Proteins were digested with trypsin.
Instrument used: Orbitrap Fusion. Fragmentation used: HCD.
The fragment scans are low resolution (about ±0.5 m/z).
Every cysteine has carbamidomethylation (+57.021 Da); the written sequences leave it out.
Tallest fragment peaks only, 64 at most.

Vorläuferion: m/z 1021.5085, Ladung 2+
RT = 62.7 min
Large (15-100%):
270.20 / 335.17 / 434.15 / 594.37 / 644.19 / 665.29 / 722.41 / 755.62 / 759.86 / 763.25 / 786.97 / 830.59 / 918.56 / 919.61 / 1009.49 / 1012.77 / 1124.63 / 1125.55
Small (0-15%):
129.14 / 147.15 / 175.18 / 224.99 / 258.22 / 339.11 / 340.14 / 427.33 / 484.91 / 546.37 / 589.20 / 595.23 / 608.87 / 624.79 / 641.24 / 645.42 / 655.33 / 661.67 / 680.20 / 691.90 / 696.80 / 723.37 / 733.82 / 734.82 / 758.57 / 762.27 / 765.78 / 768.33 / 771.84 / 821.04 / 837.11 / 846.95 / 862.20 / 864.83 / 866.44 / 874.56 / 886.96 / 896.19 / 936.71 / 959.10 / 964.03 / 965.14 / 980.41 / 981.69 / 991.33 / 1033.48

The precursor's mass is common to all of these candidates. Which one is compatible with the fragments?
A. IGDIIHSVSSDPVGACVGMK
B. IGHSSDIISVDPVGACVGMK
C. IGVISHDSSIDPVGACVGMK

Select C (IGVISHDSSIDPVGACVGMK).

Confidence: 99%
Interpreted peaks: 129.14 (y1-H2O+); 147.15 (y1+); 270.20 (b3+); 335.17 (y3+); 434.15 (y4+); 594.37 (y5+); 595.23 (y5+ isotope); 665.29 (y6+); 722.41 (y7+ or b7+); 786.97 (y15++); 830.59 (y16++); 886.96 (y17++); 918.56 (y9+); 919.61 (y9+ isotope); 936.71 (y18++); 965.14 (y19++); 1009.49 (b10+); 1012.77 (p-H2O++); 1033.48 (y10+); 1124.63 (b11+); 1125.55 (b11+ isotope)